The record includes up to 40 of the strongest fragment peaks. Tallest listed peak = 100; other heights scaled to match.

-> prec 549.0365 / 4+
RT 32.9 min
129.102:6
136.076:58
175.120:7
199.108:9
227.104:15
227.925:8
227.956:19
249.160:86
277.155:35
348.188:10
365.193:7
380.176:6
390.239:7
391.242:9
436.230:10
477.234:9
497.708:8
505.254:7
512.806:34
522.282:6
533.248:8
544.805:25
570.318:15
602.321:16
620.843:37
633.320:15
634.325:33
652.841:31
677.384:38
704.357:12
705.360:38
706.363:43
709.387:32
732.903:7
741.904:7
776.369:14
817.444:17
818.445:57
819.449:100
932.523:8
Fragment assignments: {"175.120": "y1", "544.805": "y9²⁺", "602.321": "y10²⁺", "652.841": "y11²⁺", "709.387": "y12²⁺", "365.193": "b3", "436.230": "b4", "776.369": "b7", "512.806": "y9-CH4SO²⁺", "570.318": "y10-CH4SO²⁺", "620.843": "y11-CH4SO²⁺", "677.384": "y12-CH4SO²⁺", "533.248": "b5-NH3", "380.176": "b7-NH3²⁺"}
First choice: IHNANPELTDGQIQAM[Oxidation]LRR [fairly confident]
Modified residues: oxidation on M16
Explained intensity: 31%
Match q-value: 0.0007
Precursor neutral mass: 2192.117 Da

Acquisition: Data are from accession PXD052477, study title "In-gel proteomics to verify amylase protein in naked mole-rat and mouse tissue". Organisms in this study: Mus musculus and Heterocephalus glaber. Recorded for this sample: extract: in-gel tryptic digest. The proteins had been digested by trypsin. Fragmentation: HCD; instrument: Orbitrap Exploris 480.